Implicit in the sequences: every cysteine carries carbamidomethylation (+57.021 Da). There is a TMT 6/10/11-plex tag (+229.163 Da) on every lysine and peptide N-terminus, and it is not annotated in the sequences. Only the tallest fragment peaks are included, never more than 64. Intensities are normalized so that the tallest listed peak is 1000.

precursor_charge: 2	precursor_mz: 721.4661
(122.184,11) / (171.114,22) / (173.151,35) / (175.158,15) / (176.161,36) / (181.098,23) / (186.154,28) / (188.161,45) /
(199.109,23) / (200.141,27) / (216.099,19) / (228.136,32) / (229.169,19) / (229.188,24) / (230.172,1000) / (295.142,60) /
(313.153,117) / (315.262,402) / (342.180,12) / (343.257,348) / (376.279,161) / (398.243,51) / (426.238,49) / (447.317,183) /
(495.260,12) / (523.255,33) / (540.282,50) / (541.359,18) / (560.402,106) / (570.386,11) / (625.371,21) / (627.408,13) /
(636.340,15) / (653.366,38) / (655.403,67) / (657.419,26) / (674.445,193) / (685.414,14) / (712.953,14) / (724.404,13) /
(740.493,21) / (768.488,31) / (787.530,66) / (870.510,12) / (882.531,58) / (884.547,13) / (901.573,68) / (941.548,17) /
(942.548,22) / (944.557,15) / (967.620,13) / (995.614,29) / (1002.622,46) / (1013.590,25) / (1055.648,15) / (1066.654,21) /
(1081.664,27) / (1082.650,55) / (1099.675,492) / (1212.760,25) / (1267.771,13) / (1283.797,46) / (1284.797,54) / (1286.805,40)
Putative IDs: {"IPTNINLAK": "99%"}
Theoretical neutral mass: 1440.9070 Da; Error: +7.4 ppm; Matched intensity: 86%; Backbone bonds with an ion: 8 of 8; From protein: GCN5-related N-acetyltransferase (Dhaf_3210, B8G1H7); Order not shown by the fragments: none
Explained peaks:
230.172 → intact tag
1099.675 → y8
315.262 → a1
343.257 → b1
674.445 → y4
447.317 → y2
376.279 → y1
313.153 → internal-PTN
560.402 → y3
901.573 → y6
655.403 → b4
787.530 → y5
295.142 → internal-PTN-H2O
882.531 → b6
1082.650 → y8-NH3
540.282 → internal-PTNIN
426.238 → internal-PTNI
1002.622 → y7
653.366 → internal-PTNINL
228.136 → internal-NI
768.488 → b5
995.614 → b7
200.141 → internal-NI-CO
1081.664 → y8-H2O
657.419 → y4-NH3
181.098 → internal-PT-H2O
199.109 → internal-PT
171.114 → internal-PT-CO
1066.654 → b8
740.493 → a5
216.099 → internal-TN
541.359 → b3
712.953 → p-NH3++
627.408 → a4
967.620 → a7
884.547 → y6-NH3
342.180 → internal-NIN

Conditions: organism=Desulfitobacterium hafniense DCB-2. Sample details: strain: DCB-2; material: cells; extract: OFF-Gel peptide fraction; fraction: 12. The proteins were cleaved with trypsin. Acquired on Orbitrap Fusion Lumos with HCD.